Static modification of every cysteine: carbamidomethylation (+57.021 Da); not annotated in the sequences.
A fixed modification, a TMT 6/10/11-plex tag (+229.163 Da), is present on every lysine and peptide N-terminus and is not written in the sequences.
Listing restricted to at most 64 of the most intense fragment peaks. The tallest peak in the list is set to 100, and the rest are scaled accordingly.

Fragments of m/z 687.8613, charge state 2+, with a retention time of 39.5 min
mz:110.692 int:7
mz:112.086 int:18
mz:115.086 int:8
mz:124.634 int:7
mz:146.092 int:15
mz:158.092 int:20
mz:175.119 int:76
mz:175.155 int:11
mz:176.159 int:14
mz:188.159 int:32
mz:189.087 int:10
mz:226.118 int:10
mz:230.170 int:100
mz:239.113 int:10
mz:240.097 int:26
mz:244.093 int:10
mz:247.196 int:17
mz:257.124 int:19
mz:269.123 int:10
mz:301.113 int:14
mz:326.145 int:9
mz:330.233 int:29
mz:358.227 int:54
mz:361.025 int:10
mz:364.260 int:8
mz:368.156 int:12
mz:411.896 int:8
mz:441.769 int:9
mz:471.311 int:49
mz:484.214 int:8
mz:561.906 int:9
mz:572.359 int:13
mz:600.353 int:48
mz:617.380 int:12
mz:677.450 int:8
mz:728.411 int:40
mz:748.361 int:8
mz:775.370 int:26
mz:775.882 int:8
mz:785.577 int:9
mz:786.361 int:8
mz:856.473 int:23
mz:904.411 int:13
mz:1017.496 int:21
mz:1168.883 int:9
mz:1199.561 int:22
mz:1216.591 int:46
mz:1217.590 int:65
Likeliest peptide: QLEQQQSER (99%)
Modifications: only the fixed ones
Matched intensity: 54%
Taxon: Homo sapiens
Order not shown by the fragments: Q6-E8
Peaks accounted for:
immonium R-NH3	112.086
y1-NH3	158.092
y1	175.119
whole tag	230.170
internal-QQ	257.124
a1	330.233
b1	358.227
b2	471.311
a3	572.359
b3	600.353
b4	728.411
y6	775.370
b5	856.473
y7	904.411
y8	1017.496

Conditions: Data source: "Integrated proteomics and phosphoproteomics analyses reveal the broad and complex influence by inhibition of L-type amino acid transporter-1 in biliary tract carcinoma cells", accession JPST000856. The origin of the sample is Homo sapiens. Conditions of this sample: strain: KKU-213; material: biliary tract cancer cells; extract: whole proteome. The proteins were cleaved with trypsin. Spectra were acquired on Q Exactive.